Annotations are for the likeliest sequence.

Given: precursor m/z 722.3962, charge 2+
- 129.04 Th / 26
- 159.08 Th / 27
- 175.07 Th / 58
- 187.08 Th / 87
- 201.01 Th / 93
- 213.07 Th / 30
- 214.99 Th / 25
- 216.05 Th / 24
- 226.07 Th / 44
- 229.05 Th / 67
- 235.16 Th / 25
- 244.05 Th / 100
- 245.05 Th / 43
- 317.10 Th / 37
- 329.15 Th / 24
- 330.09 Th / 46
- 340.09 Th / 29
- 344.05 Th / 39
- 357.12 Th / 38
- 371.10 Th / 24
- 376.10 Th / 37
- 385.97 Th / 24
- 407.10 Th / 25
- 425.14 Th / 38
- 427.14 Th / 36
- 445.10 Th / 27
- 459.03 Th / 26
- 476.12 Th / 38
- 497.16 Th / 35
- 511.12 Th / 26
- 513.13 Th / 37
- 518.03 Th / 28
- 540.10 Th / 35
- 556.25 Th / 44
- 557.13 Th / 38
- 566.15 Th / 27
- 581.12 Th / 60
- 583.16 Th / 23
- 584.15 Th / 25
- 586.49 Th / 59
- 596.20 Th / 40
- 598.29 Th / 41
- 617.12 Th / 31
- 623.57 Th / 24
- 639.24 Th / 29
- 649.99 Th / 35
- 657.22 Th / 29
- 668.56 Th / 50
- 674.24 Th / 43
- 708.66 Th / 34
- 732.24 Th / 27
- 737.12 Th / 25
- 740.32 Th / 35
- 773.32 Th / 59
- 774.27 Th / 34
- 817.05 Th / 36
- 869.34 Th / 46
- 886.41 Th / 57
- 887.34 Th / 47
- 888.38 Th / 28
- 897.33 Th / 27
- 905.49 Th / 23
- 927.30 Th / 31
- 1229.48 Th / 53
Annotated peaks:
244.05 y2 +PK
357.12 y3 +I
556.25 y5 +AQ
740.32 y7 +AL
371.10 y7++
869.34 y8 +E
229.05 b2 +DL
376.10 b3 +F
888.38 b8
129.04 y1-H2O
226.07 y2-H2O
340.09 y3-NH3
201.01 a2
Possible sequences: {"DLFAQEALAQIPK": "99%"}
Modifications: none
Theoretical neutral mass: 1442.7769 Da
Cleavages seen: 7 of 12
Measured neutral mass: 1442.778 Da
Order not fixed by the main ion series: D1-L2, A4-Q5, A7-L8, A9-Q10, P12-K13

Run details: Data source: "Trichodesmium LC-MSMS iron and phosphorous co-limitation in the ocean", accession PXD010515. Sample species: Trichodesmium erythraeum IMS101. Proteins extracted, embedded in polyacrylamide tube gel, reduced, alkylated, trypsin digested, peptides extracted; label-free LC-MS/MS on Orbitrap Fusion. Conditions of this sample: strain: IMS101. Digested with trypsin. The mass spectrometer was Orbitrap Fusion. Fragment masses are of low resolution, good to about 0.5 m/z.